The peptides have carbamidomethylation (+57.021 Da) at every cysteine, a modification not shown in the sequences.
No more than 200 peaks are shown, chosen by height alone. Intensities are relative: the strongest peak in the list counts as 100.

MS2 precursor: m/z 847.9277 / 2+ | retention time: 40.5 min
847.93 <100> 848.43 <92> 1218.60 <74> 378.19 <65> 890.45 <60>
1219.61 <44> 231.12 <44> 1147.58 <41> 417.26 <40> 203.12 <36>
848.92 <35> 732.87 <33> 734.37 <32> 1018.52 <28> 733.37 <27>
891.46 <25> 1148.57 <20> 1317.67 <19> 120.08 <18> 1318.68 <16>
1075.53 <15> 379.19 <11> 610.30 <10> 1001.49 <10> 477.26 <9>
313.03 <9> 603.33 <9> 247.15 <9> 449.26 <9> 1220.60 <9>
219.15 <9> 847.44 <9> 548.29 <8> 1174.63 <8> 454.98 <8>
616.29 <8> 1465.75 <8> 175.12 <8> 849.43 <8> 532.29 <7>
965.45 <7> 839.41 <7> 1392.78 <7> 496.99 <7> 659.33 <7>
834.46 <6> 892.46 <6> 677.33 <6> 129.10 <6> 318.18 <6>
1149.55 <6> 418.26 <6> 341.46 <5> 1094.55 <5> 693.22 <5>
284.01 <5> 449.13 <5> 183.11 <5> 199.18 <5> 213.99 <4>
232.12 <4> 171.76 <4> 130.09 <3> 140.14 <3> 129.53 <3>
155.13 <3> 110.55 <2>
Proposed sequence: MVFVAEQGVMADKNR - 99%
Chemical formula: C72H119N21O22S2
Calculated monoisotopic mass: 1693.8280 Da
Precursor mass error: +7.6 ppm
Bonds covered: 11 of 14
From protein: SH3 domain-binding protein 5-like (SH3BP5L, Q7L8J4)
Organism: Homo sapiens
Measured neutral mass: 1693.841 Da
Residues whose order the peaks leave open: M1-V2, G8-V9, K13-N14
Fragment matches: y1 = 175.12, y3 = 417.26, y4 = 532.29, y5 = 603.33, y6 = 734.37, y8 = 890.45, y9 = 1018.52, y11 = 1218.60, y12 = 1317.67, y12 2+ = 659.33, y13 2+ = 732.87, b2 = 231.12, b3 = 378.19, b4 = 477.26, b5 = 548.29, b6 = 677.33, y9-NH3 = 1001.49, a2 = 203.12, a4 = 449.26, parent-NH3 2+ = 839.41, parent 2+ = 847.93, internal VF-CO = 219.15, internal VF = 247.15, internal FVA = 318.18, immonium F = 120.08, b2 iso1 = 232.12, b3 iso1 = 379.19, y3 iso1 = 418.26, y13 2+ iso1 = 733.37, parent 2+ iso1 = 848.43, y8 iso1 = 891.46, y8 iso2 = 892.46, y11 iso1 = 1219.61, y12 iso1 = 1318.68

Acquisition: Organism of origin: Homo sapiens. Dissociation method: HCD.